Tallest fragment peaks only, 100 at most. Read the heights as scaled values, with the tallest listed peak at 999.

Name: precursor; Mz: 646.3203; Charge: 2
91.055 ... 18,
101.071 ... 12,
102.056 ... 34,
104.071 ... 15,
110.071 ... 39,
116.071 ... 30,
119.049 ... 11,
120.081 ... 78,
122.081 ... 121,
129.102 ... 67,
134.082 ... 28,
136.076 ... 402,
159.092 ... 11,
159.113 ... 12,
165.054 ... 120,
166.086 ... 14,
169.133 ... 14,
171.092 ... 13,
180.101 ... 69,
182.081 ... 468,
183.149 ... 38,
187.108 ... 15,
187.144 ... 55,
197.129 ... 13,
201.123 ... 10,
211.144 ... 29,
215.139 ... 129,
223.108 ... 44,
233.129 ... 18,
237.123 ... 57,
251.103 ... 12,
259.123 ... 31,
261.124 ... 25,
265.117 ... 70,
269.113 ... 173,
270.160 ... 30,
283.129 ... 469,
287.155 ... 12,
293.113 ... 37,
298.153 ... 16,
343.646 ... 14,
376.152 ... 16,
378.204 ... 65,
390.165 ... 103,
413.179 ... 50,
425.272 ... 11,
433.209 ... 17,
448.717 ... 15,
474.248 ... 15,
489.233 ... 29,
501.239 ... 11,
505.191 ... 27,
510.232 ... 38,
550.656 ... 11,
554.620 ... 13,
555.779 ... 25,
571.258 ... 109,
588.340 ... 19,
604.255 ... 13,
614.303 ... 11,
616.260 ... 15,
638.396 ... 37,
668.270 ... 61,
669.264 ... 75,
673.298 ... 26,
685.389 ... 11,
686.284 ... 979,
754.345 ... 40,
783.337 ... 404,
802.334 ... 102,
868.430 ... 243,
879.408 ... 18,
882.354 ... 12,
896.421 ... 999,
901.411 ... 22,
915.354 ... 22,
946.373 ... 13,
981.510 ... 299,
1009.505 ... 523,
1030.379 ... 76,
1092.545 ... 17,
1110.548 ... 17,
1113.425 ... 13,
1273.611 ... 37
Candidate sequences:
- RQNGDDPLLTY (secure, 99%)
Modifications: none; Calculated mass: 1290.6204 Da; Precursor error: +4.3 ppm; Bond coverage: 6 of 10; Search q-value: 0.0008; Organism: Homo sapiens; Precursor neutral mass: 1290.626 Da
Peak identities: 101.071: immonium Q | 136.076: immonium Y | 182.081: y1 | 183.149: internal PL-CO | 187.144: internal LT-CO | 197.129: internal LT-H2O | 211.144: internal PL | 215.139: internal LT | 265.117: y2-H2O | 283.129: y2 | 343.646: b6++ | 378.204: y3-H2O | 425.272: internal PLLT | 448.717: b8++ | 555.779: b10++ | 571.258: b5 | 588.340: y5-H2O | 668.270: b6-H2O | 669.264: b6-NH3 | 686.284: b6 | 783.337: b7 | 868.430: a8 | 896.421: b8 | 981.510: a9 | 1009.505: b9 | 1092.545: b10-H2O | 1110.548: b10

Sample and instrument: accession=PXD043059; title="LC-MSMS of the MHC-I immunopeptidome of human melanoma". Species sampled: Homo sapiens. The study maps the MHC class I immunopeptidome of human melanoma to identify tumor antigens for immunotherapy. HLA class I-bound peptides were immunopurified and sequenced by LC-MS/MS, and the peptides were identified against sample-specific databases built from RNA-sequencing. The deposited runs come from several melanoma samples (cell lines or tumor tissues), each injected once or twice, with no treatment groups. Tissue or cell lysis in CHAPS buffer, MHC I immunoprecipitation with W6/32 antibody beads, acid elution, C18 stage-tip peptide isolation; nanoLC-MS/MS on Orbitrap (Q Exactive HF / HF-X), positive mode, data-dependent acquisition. Sample details: extract: MHC class I immunoprecipitated peptides. The analysis was done without digesting the sample with a protease.